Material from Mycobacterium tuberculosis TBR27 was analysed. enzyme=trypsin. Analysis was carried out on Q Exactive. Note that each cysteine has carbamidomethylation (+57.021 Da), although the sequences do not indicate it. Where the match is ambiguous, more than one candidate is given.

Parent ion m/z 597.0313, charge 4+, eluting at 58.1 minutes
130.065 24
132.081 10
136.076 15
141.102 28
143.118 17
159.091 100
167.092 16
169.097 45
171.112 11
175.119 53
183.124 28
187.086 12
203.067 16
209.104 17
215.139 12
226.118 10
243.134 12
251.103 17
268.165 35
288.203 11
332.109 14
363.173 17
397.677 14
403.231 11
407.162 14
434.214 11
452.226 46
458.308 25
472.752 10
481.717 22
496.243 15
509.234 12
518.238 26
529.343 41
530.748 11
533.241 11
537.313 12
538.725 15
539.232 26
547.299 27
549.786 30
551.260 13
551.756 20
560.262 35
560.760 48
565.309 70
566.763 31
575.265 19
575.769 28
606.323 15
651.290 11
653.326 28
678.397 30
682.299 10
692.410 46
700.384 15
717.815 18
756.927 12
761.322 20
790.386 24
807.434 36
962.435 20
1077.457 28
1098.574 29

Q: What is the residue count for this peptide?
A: Peptide length = 21 residues.

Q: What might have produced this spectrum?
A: AHTAAIIWSDELDGDHSYLDR - 0.99

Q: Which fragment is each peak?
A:
159.091  immonium W
565.309  b(6)
175.119  y(1)
452.226  b(5)
678.397  b(7)
1077.457  y(9)
653.326  y(5)
547.299  b(6)-H2O
539.232  y(9)++
790.386  y(6)
481.717  y(8)++
962.435  y(8)
761.322  y(13)++
717.815  y(12)++
363.173  b(4)-H2O
209.104  b(2)
136.076  immonium Y
332.109  SDE internal
537.313  a(6)
403.231  y(3)
651.290  y(11)-H2O++
434.214  b(5)-H2O

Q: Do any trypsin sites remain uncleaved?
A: It has none.

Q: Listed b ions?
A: b2, b5, b6 and b7.

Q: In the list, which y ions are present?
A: y1, y3, y5, y6, y8, y9, y12 and y13.